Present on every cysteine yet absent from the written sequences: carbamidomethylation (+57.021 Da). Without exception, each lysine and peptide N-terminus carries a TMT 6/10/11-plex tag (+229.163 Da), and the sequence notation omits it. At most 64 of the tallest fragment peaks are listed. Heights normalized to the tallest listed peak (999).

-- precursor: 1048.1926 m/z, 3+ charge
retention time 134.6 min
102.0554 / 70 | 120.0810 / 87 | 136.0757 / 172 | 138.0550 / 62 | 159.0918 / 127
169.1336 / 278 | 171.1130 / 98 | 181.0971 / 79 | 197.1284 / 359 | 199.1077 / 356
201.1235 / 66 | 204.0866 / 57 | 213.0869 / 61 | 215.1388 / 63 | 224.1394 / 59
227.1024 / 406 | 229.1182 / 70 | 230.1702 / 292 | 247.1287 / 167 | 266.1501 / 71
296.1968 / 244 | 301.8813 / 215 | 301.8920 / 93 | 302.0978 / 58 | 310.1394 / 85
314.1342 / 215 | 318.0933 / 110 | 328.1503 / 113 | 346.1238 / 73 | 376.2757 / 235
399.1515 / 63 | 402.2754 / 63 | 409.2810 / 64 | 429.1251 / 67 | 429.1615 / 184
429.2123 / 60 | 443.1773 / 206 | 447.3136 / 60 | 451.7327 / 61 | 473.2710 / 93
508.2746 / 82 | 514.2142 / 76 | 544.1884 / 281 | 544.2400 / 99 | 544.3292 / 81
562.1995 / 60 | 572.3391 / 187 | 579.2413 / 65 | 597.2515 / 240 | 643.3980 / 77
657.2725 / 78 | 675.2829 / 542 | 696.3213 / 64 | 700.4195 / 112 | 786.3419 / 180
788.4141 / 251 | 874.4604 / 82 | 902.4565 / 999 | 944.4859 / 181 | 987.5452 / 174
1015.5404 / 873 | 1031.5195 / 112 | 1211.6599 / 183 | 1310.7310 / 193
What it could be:
1. GWVSENIPVVITTEPTEDATVPESDDL [90%]
Modifications: only the fixed ones
Elemental formula: C135[13C]4H217N30[15N]O51
Calculated monoisotopic mass: 3141.5444 Da
Precursor mass error: +3.7 ppm
Intensity explained: 57%
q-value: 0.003
From protein: Myozenin-2 (Myoz2, Q9JJW5)
Organism: Mus musculus
Fragment assignments: 902.4565 = b6; 1015.5404 = b7; 675.2829 = y6; 230.1702 = tag ion; 544.1884 = int PESDD; 788.4141 = b5; 296.1968 = int PVV; 314.1342 = int PES; 443.1773 = int PTED; 1310.7310 = b10; 572.3391 = b3; 429.1615 = int PESD; 1211.6599 = b9; 987.5452 = a7; 247.1287 = y2; 159.0918 = Imm-W; 328.1503 = int TEP; 318.0933 = int SDD; 473.2710 = b2; 310.1394 = int TEP-H2O; 874.4604 = a6; 657.2725 = y6-H2O; 514.2142 = int PTEDA; 346.1238 = int TED; 102.0554 = Imm-E; 229.1182 = y2-H2O; 409.2810 = int IPVV

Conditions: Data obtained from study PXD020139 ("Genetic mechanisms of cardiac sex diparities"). Taxon: Mus musculus. Enzyme used for proteolysis: trypsin. Instrument used: Q Exactive HF. Fragmentation used: HCD.